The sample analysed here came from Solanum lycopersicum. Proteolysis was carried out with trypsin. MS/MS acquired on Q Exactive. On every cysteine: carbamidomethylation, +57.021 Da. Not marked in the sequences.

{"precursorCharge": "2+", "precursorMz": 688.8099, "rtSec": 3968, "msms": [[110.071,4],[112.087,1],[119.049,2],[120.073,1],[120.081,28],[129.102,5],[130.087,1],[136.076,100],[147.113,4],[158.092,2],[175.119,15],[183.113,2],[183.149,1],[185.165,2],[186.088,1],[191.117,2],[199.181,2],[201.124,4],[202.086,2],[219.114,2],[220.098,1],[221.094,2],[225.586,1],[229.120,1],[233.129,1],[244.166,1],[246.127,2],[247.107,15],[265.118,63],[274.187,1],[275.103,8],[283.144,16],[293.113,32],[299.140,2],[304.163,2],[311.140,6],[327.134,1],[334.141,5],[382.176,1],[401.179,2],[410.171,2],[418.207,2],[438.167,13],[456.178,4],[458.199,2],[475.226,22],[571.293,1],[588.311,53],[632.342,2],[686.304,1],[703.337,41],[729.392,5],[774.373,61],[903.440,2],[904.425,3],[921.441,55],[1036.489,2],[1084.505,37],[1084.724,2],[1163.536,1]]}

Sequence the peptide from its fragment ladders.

Precursor m/z 688.8099 at 2+ works out to 1375.605 Da neutral mass.

Take water plus a proton (19.018) as the start and read the y series from the C-terminus:
y1 175.119: +156.101 = R
y2 304.163: +129.044 = E
y3 418.207: +114.044 = N
y4 475.226: +57.019 = G
y5 588.311: +113.085 = L/I
y6 703.337: +115.026 = D
y7 774.373: +71.036 = A
y8 921.441: +147.068 = F
y9 1084.505: +163.064 = Y
The last y ion falls 292.11 short of MH+, which corresponds to a gap (could be E + Y, in either order)

For the b series, read from the N-terminus and start from a proton (1.007):
b2 293.113: +292.106 = a gap (could be E + Y, in either order)
b3 456.178: +163.065 = Y

Reading, N- to C-terminus: [292.106]YFADLGNER (unresolved stretches are given as masses). I and L are not distinguished.

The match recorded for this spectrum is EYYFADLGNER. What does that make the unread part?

The gap of 292.106 is EY, calculated 292.106.
Its calculated mass is 1375.604 Da, and the precursor gives 1375.605.

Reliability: 99%
Peaks accounted for:
y1+	175.119
y2+	304.163
y3+	418.207
y4+	475.226
y5+	588.311
y6+	703.337
y7+	774.373
y8+	921.441
y9+	1084.505
b2+	293.113
b3+	456.178
y1-NH3+	158.092
y3-NH3+	401.179
y4-NH3+	458.199
y6-NH3+	686.304
y8-H2O+	903.440
y8-NH3+	904.425
b2-H2O+	275.103
b3-H2O+	438.167
a2+	265.118
FA-CO internal	191.117
DL-CO internal	201.124
FA internal	219.114
DL internal	229.120
YF-CO internal	283.144
YY-CO internal	299.140
YF internal	311.140
YY internal	327.134
FAD internal	334.141
YFA internal	382.176
R-NH3 immonium	112.087
F immonium	120.081
Y immonium	136.076